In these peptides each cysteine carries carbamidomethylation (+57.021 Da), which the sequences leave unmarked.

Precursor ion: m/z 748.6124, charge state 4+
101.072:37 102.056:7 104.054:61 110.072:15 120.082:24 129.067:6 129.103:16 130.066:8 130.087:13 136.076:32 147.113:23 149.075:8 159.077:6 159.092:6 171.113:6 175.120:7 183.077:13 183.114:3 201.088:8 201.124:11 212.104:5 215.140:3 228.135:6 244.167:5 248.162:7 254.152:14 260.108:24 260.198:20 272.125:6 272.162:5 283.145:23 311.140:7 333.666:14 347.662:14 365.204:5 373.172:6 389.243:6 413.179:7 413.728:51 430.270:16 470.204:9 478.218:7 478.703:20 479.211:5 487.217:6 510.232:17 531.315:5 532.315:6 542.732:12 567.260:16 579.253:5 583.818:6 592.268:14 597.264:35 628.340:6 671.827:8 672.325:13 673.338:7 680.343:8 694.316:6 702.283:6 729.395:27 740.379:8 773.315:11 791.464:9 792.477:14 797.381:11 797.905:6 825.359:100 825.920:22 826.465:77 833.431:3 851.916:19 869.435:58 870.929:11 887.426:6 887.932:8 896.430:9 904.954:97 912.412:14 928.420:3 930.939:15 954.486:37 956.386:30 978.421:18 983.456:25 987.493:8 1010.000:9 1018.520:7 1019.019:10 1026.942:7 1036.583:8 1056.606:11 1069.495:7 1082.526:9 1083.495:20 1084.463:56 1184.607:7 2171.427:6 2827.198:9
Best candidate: (ac)-SAATHSPMMQVASGNGDRDPLPPGWEIK [0.99]
Cleavages seen: 20 of 27
Protein match: BAG family molecular chaperone regulator 3 (BAG3, O95817)
Protein positions: 2-29
Protein's organism: Homo sapiens
Residues the ladder does not order: S1-A2, G14-N15, G16-D19, P23-W25
Labelled peaks:
825.359,b8
904.954,y17++
104.054,Imm-M
869.435,y16++
1084.463,b10
413.728,y7++
954.486,y18++
101.072,Imm-Q
597.264,b6
729.395,y6
260.108,int. MQ
147.113,y1
825.920,y15++
260.198,y2
478.703,b9++
1083.495,b21++
978.421,b19++
510.232,b5
129.103,y1-H2O
567.260,int. PPGWE
110.072,Imm-H
347.662,b7++
592.268,b11++
183.077,b2-H2O
130.087,y1-NH3
542.732,b10++
1019.019,y19++ iso1
896.430,y17-NH3++
470.204,int. PGWE
1010.000,y19-NH3++
740.379,y13++
1036.583,y9
680.343,int. PPGWEI
201.088,b2
1026.942,b20++
102.056,a1
1018.520,y19++
413.179,b8++
159.077,int. AS
694.316,b7
171.113,int. VA
228.135,int. QV
272.125,b3
389.243,y3
159.092,Imm-W
373.172,b4
579.253,b6-H2O
365.204,y6++

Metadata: The biological source of the sample is Homo sapiens. The protein sample was treated with trypsin for digestion. The fragments were produced by HCD.